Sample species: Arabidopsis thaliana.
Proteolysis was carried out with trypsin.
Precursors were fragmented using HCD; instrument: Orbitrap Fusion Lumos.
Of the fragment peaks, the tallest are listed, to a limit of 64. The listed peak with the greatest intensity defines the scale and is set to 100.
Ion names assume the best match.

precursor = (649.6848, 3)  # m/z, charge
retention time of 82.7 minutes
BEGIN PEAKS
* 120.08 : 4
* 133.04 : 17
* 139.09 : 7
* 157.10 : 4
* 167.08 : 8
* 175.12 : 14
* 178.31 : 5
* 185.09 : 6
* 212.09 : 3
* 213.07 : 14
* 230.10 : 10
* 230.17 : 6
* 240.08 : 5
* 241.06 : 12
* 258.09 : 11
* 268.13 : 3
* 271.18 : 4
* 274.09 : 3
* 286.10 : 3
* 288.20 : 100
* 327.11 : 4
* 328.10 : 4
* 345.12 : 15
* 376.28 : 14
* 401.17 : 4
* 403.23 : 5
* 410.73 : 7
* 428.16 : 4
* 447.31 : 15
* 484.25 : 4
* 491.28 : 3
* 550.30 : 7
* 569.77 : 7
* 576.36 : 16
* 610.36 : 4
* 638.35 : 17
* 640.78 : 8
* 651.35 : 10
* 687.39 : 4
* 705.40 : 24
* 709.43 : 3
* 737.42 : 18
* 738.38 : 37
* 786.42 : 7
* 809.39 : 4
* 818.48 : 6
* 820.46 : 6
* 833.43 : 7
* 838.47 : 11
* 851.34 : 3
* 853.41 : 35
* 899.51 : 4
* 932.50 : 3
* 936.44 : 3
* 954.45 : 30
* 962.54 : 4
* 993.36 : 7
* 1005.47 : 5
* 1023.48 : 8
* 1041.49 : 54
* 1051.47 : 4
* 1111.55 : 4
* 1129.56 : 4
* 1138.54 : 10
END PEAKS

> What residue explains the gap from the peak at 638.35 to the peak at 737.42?
Peak-to-peak difference 99.07; matches valine (V), residue mass 99.07.

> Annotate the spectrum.
376.28 [y1] | 447.31 [y2] | 576.36 [y3] | 705.40 [y4] | 818.48 [y5] | 962.54 [y7] | 491.28 [b3] | 638.35 [b4] | 737.42 [b5] | 838.47 [b6] | 1129.56 [b9] | 687.39 [y4-H2O] | 820.46 [b6-H2O] | 1111.55 [b9-H2O] | 610.36 [a4] | 709.43 [a5] | 120.08 [imm. F] | 230.17 [cleaved tag]

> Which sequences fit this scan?
[+229.1629]-GFGFVTM[+15.9949]GSIEEAK[+229.1629]
Match confidence: 0.99
Other possibilities: none

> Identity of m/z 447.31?
Ion y2 is the peak at m/z 447.31: the last 2 residues (AK), charge 1+.